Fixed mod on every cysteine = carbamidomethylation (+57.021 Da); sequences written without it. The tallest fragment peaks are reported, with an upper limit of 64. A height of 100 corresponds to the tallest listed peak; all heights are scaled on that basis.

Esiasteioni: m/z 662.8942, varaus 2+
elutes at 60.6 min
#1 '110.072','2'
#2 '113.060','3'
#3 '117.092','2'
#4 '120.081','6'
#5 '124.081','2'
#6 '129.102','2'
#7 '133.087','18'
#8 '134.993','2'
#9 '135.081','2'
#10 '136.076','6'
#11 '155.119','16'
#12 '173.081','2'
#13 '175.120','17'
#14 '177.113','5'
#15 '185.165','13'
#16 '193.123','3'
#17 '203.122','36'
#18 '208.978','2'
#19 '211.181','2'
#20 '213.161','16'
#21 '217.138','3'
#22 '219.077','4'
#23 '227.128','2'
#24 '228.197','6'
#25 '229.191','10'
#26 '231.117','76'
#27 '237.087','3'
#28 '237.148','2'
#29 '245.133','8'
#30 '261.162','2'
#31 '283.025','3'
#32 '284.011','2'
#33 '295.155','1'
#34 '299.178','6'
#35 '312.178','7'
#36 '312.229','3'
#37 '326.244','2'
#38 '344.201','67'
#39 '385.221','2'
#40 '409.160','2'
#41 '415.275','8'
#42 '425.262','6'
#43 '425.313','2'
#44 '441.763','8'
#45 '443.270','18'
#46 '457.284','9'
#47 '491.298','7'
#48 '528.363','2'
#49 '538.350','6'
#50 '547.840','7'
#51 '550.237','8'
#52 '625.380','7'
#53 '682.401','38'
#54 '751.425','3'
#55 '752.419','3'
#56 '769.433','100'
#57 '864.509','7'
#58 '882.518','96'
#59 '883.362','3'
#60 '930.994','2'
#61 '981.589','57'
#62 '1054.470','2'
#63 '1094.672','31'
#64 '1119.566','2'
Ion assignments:
mz,ion
769.433,y7+
882.518,y8+
231.117,b2+
344.201,b3+
981.589,y9+
682.401,y6+
203.122,a2+
1094.672,y10+
443.270,b4+
175.120,y1+
213.161,int(IV)
185.165,int(IV-CO)
457.284,int(MIVL)
415.275,a4+
441.763,y8++
245.133,int(MI)
625.380,y5+
491.298,y9++
864.509,y8-H2O+
547.840,y10++
312.178,y2+
538.350,y4+
425.262,y3+
217.138,int(MI-CO)
751.425,y7-H2O+
326.244,int(IVL)
385.221,y7++
110.072,imm. H
295.155,y2-NH3+
Matches: {"VMIVLSGSLLHR": "99%"}
PTMs: none; Matched intensity: 83%; Protein: Carbohydrate sulfotransferase 12 (CHST12, Q9NRB3); Taxon: Homo sapiens; Order not shown by the fragments: V1-M2

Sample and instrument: The sample originates from Homo sapiens. Proteins were cut into peptides with trypsin. Fragmentation by HCD.